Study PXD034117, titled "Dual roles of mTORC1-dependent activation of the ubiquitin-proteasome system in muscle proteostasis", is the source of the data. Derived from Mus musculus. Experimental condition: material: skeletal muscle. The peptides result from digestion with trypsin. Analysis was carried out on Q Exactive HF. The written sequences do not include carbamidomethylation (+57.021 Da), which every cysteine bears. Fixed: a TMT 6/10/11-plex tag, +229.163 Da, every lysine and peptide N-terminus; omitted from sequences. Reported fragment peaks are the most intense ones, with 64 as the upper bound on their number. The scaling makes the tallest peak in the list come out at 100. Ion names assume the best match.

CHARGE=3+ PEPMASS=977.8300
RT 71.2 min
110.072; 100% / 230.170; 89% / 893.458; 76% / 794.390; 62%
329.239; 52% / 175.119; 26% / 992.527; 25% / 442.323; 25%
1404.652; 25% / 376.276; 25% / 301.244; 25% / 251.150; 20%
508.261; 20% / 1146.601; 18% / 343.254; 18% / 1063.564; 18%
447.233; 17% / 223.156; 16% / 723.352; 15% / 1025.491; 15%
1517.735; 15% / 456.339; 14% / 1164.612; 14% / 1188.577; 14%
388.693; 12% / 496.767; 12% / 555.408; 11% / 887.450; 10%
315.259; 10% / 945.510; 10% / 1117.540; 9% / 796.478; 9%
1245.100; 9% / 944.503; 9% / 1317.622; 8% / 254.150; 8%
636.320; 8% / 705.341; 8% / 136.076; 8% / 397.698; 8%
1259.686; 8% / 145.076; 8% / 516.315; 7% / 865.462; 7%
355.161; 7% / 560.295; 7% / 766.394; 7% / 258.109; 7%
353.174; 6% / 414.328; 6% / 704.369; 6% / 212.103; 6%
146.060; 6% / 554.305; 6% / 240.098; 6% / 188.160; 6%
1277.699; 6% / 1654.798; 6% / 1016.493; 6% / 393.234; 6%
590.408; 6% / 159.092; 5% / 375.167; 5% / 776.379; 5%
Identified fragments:
y1	175.12
y4	560.30
y7	887.45
y8	1016.49
y9	1117.54
y10	1188.58
y11	1317.62
y12	1404.65
y13	1517.74
y14	1654.80
b1	393.23
b2	508.26
b3	636.32
b4	723.35
b5	794.39
b6	893.46
b7	992.53
b8	1063.56
b9	1164.61
b10	1277.70
b4-H2O	705.34
b5-H2O	776.38
b9-H2O	1146.60
b10-H2O	1259.69
a5	766.39
a6	865.46
internal LH-CO	223.16
internal LH	251.15
imm H	110.07
imm Y	136.08
imm W	159.09
cleaved tag	230.17
First choice: YDQSAVVATLHLSEATENNVAWQR (confidence 90%)
Theoretical neutral mass: 2930.4725 Da | Share of listed intensity explained: 64% | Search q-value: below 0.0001 | Source protein: Ubiquinone biosynthesis monooxygenase COQ6, mitochondrial (Coq6, Q8R1S0) | Position in protein: 235-258 | Organism: Mus musculus